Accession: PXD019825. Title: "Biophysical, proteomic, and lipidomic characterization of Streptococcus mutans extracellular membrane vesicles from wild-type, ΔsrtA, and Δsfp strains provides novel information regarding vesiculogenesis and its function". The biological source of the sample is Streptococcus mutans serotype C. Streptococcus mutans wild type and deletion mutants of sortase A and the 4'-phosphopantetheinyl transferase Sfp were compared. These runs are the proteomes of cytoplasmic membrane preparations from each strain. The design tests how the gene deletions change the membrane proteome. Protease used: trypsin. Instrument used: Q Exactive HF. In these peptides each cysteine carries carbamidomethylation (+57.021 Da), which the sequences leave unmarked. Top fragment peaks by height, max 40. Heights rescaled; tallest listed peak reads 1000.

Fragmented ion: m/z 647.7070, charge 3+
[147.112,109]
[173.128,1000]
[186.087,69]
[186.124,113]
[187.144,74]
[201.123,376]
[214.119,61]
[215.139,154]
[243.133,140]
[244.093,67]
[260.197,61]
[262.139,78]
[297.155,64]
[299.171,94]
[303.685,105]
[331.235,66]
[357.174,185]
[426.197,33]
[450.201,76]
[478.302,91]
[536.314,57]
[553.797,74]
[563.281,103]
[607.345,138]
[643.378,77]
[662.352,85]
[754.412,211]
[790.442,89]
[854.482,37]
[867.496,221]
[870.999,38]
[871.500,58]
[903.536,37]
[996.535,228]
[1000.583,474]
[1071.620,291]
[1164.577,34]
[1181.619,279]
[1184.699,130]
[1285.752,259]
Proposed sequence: TVLENVTLAPIKVLGMDK
Confidence in the match: very strong, 99%
Close rivals: none in contention
Modifications: none | Formula: C87H153N21O26S | Precursor mass error: -1.3 ppm | Share of listed intensity explained: 70% | Backbone bonds with an ion: 12 of 17 | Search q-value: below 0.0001 | Protein match: Amino acid ABC transporter ATP-binding protein (IGS65_001115, A0AAX1K3Q1) | Location: 96-113 | Measured neutral mass: 1940.099 Da | Residues whose order the peaks leave open: T1-V2, L3-V6, G15-M16
Peak identities:
147.112 y1
173.128 a2
186.124 int. NV-CO
187.144 int. TL-CO
201.123 b2
214.119 int. NV
215.139 int. TL
243.133 int. LE
244.093 int. EN
262.139 y2
357.174 int. LEN
450.201 y4
536.314 y10^2
563.281 y5
643.378 y12^2
662.352 y6
790.442 y7
870.999 y16^2
871.500 y16^2+i
903.536 y8
1000.583 y9
1071.620 y10
1184.699 y11
1285.752 y12